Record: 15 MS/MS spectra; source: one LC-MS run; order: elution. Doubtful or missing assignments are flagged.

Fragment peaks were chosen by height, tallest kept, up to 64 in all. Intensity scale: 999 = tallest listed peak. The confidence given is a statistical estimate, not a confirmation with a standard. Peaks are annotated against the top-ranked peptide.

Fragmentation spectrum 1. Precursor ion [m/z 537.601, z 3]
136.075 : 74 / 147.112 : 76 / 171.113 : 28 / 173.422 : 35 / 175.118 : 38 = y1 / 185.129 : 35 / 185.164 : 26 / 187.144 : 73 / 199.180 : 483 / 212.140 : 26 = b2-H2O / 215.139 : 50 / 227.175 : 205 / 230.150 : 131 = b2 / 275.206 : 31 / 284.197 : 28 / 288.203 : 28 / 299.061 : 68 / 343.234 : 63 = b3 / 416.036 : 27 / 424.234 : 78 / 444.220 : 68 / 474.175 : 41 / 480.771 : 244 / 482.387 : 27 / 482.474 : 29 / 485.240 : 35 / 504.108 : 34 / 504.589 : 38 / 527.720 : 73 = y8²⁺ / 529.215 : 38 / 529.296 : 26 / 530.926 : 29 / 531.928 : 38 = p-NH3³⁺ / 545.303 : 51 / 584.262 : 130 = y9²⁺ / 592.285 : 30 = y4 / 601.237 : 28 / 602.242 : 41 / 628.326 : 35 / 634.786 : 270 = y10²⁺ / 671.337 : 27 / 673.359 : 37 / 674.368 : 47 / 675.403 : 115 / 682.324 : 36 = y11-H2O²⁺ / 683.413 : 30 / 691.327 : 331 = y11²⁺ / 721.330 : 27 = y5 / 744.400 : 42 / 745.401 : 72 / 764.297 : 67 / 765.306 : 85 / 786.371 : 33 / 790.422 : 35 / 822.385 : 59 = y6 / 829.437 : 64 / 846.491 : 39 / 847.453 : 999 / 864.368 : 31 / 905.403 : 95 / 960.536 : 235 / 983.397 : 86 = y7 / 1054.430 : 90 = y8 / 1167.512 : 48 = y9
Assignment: TKITLAC[+58.0055]TEC[+58.0055]KQR (confidence 90%)

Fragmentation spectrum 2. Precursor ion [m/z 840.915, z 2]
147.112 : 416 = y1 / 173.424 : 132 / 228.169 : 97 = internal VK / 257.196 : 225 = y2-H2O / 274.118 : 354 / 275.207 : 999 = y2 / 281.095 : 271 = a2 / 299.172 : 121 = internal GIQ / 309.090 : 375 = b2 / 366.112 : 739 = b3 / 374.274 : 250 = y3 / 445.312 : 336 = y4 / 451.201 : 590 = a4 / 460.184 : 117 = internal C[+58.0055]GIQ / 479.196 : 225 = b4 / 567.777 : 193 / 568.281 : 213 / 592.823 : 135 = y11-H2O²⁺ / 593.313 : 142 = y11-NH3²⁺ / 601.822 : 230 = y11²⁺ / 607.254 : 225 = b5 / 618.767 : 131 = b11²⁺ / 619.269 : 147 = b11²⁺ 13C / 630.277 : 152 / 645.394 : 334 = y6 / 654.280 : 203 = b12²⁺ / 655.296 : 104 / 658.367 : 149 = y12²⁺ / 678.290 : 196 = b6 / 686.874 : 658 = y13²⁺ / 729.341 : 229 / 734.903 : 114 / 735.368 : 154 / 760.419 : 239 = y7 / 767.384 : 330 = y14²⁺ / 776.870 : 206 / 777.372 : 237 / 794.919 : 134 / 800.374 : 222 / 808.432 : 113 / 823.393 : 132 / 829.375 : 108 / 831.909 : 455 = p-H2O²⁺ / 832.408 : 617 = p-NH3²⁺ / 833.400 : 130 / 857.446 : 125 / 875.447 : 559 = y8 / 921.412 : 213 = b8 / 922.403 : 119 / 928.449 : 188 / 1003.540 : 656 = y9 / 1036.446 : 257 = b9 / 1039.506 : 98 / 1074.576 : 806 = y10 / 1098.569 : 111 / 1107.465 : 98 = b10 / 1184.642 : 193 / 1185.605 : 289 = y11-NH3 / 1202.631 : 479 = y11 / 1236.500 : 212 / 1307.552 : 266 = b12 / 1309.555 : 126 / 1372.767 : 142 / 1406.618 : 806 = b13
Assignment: FC[+58.0055]GIQAKDDAEAVKK (confidence 90%)

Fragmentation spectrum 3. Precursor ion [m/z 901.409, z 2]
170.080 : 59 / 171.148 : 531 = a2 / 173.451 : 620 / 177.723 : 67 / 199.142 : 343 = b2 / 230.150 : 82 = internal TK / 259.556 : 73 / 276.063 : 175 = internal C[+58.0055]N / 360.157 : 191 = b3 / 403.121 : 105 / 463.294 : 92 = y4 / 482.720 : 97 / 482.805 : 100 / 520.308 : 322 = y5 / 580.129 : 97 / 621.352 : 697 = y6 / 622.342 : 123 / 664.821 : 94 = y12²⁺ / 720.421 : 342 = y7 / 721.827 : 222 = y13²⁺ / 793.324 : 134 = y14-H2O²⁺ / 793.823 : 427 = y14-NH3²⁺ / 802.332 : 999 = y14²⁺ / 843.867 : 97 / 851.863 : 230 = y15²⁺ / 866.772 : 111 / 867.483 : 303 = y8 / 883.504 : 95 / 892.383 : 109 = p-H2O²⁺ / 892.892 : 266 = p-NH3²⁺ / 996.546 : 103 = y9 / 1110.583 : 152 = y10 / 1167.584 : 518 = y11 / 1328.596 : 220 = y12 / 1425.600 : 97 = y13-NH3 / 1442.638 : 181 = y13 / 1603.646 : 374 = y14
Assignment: VVC[+58.0055]NC[+58.0055]GNEFVTGSTKK (confidence 90%)

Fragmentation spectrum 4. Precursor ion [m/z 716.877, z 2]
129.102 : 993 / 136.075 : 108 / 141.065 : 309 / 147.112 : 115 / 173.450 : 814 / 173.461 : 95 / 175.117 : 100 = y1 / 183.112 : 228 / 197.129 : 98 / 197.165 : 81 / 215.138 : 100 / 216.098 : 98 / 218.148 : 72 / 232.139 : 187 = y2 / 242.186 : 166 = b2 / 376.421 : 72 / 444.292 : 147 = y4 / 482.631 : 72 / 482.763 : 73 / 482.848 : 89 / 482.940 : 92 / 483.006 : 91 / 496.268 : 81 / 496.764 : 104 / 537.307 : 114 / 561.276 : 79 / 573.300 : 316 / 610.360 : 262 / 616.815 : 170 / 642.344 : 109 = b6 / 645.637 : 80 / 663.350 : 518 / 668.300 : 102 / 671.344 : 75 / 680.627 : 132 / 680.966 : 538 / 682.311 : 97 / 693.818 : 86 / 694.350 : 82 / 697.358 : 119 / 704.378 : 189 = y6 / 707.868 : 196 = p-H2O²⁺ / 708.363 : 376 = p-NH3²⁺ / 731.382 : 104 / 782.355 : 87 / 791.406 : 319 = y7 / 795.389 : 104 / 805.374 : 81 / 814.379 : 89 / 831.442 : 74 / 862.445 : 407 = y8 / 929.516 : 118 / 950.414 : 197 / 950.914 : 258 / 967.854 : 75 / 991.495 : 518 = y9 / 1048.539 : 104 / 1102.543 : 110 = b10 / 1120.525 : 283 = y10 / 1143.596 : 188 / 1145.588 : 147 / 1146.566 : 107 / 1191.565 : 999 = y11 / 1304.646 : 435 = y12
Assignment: KLAEEASC[+58.0055]VIVGR (confidence 90%)

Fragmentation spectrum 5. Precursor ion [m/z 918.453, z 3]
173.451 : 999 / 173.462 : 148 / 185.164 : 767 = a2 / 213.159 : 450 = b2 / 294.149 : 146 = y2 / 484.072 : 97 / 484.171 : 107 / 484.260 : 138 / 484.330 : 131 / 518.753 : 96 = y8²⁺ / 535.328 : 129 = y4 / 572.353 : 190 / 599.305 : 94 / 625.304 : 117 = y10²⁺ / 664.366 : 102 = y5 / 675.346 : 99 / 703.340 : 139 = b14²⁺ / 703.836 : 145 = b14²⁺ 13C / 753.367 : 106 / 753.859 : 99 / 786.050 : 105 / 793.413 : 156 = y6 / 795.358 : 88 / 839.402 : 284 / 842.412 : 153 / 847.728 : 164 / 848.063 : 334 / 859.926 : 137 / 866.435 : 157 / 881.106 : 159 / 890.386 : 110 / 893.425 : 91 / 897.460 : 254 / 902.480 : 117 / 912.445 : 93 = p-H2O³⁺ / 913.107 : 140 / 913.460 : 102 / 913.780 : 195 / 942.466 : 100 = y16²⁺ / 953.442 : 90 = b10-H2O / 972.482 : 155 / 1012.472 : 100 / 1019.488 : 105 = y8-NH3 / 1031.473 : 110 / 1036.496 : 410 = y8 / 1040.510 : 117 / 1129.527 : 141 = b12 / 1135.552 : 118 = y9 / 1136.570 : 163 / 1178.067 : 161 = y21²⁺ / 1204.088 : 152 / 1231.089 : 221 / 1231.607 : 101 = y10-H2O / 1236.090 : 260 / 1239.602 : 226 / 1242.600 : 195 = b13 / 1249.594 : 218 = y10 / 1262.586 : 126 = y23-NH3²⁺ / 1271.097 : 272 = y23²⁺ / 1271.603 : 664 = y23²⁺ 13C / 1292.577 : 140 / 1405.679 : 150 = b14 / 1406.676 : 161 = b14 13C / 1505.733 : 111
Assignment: LVADGGYGHTASLYVNVNEEEKIM[+15.9949]K (confidence 99%)

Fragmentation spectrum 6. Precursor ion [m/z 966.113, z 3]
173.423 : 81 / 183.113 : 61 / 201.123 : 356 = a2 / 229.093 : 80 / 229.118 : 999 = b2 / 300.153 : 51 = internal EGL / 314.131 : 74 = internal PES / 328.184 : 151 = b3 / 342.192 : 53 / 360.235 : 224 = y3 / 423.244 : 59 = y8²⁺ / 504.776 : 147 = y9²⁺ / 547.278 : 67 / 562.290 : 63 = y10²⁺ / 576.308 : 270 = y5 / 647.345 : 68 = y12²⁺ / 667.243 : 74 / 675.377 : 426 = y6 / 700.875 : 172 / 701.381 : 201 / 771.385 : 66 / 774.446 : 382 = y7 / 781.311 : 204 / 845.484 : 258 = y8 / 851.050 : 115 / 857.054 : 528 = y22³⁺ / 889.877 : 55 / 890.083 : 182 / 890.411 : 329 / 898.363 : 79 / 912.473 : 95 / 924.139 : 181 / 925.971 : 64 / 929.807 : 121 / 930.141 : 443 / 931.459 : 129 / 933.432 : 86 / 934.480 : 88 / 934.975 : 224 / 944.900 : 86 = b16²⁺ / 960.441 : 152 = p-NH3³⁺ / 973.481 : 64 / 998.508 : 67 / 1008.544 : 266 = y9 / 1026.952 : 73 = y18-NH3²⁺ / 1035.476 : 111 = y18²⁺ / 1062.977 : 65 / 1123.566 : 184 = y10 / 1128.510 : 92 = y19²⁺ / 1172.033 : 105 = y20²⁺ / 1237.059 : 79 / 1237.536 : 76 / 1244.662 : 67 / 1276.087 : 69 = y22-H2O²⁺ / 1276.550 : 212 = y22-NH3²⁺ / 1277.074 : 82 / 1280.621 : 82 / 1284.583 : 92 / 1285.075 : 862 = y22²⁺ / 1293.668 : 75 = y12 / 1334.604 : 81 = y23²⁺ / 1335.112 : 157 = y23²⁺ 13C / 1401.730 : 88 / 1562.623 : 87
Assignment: VEVPESWKNC[+58.0055]EDEGLDYAVVTDGRK (confidence 90%)

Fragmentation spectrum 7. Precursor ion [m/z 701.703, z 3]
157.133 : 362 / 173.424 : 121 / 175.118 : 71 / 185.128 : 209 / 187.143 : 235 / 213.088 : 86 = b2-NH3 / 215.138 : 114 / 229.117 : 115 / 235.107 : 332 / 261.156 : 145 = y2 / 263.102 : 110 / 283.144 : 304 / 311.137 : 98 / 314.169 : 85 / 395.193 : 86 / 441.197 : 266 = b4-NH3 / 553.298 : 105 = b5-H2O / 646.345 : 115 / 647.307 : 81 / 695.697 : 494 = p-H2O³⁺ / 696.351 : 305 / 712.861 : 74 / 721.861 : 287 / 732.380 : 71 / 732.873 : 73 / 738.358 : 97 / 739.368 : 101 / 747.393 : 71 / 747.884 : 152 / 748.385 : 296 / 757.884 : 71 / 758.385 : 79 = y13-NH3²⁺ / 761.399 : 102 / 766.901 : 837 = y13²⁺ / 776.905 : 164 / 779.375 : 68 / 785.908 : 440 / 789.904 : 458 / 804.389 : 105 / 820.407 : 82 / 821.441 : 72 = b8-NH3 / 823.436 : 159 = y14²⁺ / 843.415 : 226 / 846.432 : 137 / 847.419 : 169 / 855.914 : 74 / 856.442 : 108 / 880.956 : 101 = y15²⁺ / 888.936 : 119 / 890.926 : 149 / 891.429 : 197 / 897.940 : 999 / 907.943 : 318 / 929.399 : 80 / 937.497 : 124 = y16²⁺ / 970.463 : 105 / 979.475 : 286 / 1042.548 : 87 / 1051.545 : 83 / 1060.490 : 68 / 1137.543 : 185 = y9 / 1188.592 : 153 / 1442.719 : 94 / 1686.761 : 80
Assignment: QTLDIPGIKYENIEEVNK (confidence 90%)

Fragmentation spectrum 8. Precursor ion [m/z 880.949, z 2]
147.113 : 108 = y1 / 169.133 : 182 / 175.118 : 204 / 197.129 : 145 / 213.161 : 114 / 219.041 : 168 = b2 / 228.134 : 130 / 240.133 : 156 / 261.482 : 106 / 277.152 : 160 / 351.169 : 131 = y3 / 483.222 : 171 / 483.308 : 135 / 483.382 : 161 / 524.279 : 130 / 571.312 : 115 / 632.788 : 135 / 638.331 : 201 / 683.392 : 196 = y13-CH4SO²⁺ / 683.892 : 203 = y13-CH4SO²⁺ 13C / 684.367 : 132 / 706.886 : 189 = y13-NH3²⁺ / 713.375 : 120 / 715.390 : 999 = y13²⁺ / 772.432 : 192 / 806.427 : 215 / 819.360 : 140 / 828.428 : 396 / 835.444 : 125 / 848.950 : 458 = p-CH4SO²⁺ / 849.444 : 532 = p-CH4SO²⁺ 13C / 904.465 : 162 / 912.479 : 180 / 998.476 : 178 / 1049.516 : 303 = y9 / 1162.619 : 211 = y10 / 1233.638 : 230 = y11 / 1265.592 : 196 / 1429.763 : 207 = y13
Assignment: GC[+58.0055]LPVALNELKDVM[+15.9949]GK (confidence 90%)

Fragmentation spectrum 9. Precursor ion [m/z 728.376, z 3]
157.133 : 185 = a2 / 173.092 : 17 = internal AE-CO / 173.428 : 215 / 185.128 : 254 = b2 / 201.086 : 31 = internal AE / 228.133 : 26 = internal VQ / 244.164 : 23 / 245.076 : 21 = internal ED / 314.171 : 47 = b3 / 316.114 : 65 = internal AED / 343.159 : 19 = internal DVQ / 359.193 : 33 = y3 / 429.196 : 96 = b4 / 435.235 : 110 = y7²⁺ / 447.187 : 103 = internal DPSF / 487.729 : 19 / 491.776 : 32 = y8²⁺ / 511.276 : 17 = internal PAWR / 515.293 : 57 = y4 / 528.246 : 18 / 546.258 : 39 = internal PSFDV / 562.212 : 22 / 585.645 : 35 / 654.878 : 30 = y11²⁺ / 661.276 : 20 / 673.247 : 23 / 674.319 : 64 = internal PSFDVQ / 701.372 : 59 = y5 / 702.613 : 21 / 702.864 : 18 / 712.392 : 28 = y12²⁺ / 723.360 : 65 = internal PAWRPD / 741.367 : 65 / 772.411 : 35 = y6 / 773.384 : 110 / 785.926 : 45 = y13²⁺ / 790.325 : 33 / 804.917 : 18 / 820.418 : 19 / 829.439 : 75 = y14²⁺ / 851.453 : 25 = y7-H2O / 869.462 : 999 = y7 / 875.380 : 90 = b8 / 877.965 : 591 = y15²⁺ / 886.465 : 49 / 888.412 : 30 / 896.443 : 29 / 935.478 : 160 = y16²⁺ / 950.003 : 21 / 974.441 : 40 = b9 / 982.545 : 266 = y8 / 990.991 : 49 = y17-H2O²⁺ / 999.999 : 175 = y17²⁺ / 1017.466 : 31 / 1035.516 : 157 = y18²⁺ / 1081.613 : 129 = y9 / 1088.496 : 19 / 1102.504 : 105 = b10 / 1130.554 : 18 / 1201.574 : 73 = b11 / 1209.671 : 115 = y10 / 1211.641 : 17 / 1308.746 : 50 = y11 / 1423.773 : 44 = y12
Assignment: IAEDPSFDVQVLPAWRPDK (confidence 99%)

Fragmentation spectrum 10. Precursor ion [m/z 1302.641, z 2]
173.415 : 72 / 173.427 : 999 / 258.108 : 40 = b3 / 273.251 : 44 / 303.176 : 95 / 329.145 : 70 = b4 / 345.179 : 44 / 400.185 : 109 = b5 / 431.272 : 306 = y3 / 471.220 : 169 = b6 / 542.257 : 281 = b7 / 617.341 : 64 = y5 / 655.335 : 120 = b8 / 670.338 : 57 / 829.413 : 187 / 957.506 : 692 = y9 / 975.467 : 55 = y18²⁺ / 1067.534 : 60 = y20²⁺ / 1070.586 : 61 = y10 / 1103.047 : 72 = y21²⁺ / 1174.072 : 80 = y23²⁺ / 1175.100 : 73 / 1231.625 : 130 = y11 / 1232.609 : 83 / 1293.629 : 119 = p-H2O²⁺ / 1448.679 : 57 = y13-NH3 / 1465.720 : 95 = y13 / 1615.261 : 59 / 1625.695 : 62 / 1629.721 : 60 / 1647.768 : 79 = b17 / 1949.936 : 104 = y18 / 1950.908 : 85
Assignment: AADAAAAIGEGLQSFC[+58.0055]IPGSVADQRK (confidence 90%)

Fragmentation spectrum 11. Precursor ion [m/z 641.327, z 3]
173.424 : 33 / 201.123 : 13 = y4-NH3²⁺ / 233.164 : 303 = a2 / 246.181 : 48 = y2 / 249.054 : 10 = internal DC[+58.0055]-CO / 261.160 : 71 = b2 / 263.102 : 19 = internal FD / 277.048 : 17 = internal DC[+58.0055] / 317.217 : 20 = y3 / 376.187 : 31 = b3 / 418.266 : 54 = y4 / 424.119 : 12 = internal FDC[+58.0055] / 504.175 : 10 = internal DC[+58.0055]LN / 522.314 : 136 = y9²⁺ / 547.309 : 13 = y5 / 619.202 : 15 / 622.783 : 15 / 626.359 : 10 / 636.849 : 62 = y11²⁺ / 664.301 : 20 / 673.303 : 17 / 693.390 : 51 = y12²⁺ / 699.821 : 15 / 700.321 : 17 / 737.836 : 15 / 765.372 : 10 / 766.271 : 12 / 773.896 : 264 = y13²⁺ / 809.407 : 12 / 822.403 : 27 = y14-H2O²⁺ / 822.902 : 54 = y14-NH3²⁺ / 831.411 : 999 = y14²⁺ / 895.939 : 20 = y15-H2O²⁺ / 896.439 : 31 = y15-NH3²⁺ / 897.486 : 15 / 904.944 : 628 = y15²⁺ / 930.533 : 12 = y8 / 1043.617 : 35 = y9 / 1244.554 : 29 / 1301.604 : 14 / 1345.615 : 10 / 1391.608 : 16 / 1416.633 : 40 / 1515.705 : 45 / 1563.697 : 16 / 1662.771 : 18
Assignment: IFDC[+58.0055]LNDIRNLETAVK (confidence 90%)

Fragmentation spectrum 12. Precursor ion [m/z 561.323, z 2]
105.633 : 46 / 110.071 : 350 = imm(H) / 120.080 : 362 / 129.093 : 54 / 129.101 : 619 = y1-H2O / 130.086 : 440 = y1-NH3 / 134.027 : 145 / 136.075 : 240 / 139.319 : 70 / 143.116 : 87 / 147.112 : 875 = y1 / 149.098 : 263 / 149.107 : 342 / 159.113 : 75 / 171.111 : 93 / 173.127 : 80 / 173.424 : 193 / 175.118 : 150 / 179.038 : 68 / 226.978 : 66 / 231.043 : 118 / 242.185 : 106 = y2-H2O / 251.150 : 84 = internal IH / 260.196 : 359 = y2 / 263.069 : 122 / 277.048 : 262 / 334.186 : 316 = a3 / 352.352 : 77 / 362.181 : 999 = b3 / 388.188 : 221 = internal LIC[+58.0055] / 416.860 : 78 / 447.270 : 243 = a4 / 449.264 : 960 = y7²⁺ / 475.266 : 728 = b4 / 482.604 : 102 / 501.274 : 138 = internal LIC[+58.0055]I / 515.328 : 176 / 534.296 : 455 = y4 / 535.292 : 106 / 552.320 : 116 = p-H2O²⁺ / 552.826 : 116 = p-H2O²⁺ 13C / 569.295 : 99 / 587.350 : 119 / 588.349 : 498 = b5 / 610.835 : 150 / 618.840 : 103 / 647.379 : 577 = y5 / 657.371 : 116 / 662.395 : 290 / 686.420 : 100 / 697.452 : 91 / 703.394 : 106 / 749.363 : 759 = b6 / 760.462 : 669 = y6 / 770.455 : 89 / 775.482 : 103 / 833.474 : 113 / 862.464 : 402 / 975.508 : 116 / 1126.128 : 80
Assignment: [-17.0265]-QIHLIC[+58.0055]ILK (confidence 90%)

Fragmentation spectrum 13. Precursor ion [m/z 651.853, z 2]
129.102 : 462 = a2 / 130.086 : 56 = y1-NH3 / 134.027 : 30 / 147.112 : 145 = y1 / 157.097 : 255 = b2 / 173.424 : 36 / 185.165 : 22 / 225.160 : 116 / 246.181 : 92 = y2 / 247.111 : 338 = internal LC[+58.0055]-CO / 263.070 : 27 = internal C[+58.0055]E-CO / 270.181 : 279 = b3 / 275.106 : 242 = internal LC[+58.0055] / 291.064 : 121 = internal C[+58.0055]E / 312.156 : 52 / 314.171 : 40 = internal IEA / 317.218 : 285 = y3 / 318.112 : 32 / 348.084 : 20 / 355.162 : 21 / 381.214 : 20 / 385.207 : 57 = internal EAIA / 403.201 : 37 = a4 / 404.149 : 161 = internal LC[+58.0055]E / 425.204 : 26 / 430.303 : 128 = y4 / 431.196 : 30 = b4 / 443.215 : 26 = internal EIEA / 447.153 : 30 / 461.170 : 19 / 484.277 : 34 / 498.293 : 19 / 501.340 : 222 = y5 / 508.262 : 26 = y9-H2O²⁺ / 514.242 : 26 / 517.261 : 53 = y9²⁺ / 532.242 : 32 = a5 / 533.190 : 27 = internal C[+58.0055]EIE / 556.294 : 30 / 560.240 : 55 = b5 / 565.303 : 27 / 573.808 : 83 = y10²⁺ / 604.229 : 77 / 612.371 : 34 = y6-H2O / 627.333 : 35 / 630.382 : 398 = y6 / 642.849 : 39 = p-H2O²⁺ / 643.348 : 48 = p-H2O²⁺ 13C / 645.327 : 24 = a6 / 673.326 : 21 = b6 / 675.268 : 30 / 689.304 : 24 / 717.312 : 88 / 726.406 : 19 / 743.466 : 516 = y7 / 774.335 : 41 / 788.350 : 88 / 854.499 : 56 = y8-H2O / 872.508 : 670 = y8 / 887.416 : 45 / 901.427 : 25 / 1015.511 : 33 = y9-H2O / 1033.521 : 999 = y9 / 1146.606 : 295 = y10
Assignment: GVLC[+58.0055]EIEAIAVK (confidence 90%)

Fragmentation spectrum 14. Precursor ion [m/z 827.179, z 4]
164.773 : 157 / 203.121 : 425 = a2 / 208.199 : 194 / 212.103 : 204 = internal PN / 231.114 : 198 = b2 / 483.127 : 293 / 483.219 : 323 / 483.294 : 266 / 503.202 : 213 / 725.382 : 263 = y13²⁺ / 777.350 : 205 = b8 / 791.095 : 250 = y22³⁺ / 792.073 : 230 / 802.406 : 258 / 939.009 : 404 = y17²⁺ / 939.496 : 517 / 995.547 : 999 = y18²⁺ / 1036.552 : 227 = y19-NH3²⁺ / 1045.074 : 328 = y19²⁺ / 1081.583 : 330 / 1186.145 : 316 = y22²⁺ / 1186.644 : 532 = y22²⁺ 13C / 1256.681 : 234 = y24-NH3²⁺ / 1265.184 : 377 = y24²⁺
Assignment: MVGSSDSIASPNAVLNTIVAEAFKEAADKLEK (confidence 60%); or something unlisted (confidence 40%)

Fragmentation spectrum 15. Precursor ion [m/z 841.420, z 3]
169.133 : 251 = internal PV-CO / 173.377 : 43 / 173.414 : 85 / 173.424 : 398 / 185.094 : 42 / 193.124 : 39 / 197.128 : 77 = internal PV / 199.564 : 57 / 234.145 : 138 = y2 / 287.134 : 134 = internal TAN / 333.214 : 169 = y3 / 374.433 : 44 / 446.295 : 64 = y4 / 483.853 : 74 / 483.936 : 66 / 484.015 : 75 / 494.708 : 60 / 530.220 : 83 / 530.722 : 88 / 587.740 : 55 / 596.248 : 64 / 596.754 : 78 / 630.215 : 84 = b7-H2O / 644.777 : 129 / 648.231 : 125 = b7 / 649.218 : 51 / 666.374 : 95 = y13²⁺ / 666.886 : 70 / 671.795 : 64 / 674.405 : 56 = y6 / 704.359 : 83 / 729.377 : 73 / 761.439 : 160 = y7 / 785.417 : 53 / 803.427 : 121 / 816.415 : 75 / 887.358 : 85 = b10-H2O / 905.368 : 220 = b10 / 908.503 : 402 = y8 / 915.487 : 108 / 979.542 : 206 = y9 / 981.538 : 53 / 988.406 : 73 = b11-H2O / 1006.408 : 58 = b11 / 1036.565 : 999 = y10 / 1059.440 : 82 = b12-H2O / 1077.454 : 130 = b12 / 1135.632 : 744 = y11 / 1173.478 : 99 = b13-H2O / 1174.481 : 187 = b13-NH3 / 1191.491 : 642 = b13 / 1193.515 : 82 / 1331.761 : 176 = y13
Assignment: C[+58.0055]GGSDGLSGITANPVVGAFSDLLVSK (confidence 90%)

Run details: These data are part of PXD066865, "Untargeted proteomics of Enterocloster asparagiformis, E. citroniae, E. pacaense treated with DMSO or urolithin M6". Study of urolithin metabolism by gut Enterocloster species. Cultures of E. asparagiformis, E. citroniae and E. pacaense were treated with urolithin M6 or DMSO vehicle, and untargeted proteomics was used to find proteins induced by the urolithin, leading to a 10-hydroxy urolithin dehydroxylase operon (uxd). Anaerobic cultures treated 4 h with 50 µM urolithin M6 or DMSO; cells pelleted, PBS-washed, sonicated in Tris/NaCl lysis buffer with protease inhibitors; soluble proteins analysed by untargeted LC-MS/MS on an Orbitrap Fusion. Experimental condition: material: cell lysate; treatment: vehicle (DMSO); time: 4 h. Proteins were subjected to digestion with trypsin. The spectra were recorded on Orbitrap Fusion.